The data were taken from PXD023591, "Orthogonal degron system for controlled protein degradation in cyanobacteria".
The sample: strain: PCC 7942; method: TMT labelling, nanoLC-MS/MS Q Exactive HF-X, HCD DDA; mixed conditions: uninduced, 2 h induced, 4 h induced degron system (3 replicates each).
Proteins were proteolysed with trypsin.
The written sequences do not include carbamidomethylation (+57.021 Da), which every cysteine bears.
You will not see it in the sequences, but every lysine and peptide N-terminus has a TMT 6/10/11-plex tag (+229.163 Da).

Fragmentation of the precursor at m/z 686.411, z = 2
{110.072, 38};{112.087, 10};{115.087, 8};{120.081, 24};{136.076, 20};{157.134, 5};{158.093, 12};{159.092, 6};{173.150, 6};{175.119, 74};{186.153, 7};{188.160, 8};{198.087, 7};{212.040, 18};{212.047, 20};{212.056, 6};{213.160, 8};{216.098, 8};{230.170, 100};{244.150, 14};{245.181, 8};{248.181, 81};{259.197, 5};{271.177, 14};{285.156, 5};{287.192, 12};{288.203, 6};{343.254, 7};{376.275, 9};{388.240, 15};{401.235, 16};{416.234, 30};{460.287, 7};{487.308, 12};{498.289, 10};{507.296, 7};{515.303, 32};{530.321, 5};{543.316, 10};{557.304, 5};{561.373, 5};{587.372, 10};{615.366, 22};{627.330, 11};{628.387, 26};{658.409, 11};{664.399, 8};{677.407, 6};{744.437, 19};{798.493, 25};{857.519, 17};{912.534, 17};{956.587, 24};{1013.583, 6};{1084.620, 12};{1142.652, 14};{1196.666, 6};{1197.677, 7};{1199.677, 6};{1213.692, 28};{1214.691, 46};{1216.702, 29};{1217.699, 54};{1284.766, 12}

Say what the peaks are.
- immonium R-NH3, 112.09
- y1-NH3, 158.09
- y1, 175.12
- intact tag, 230.17
- a1, 259.20
- y2-NH3, 271.18
- internal GIN, 285.16
- b1, 287.19
- y2, 288.20
- a2, 388.24
- b2, 416.23
- y4, 460.29
- a3, 487.31
- b3, 515.30
- y10^2+, 543.32
- y5-NH3, 557.30
- b4, 628.39
- prec-H2O^2+, 677.41
- y7, 744.44
- b6, 798.49
- y8, 857.52
- b7, 912.53
- y9, 956.59
- b8, 1013.58
- b9, 1084.62

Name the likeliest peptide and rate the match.
GEVIGINTAIR, almost certain

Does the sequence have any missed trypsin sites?
It has none.

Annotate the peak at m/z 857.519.
You are looking at y8 at m/z 857.519, which corresponds to the last 8 residues (IGINTAIR), charge 1+.